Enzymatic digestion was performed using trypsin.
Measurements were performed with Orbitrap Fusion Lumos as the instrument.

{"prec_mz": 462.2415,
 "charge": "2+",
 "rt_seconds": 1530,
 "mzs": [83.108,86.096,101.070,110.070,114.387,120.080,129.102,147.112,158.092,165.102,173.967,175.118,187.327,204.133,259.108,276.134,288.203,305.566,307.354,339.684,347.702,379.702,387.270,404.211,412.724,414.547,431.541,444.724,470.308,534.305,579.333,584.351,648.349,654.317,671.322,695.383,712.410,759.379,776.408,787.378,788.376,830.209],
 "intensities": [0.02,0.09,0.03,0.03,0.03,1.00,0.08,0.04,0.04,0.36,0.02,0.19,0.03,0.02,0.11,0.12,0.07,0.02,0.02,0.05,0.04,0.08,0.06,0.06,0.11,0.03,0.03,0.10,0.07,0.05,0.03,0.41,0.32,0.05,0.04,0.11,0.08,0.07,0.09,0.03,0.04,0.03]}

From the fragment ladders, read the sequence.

Since the precursor at m/z 462.2415 has charge 2+, its neutral mass is 922.468 Da.

Beginning at water plus a proton (19.018), read the y ions from the C-terminus:
y1 175.118: +156.100 = R
y2 288.203: +113.085 = L/I
y3 387.270: +99.067 = V
y4 534.305: +147.035 = M(+15.99)
y5 648.349: +114.044 = N
y6 776.408: +128.059 = Q
Taking the last y ion from MH+ leaves 147.07 = F

The peptide assignment is FQNM(+15.99)VIR, for which the calculated mass is 922.469 Da. The ladders do not distinguish L from I.

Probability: 0.99
Interpreted peaks: 175.12 [y1], 288.20 [y2], 387.27 [y3], 534.31 [y4], 648.35 [y5], 776.41 [y6], 276.13 [b2], 158.09 [y1-17], 470.31 [y4-64], 584.35 [y5-64], 712.41 [y6-64], 759.38 [y6-17], 259.11 [b2-17], 86.10 [L/I immonium], 101.07 [Q immonium], 120.08 [F immonium]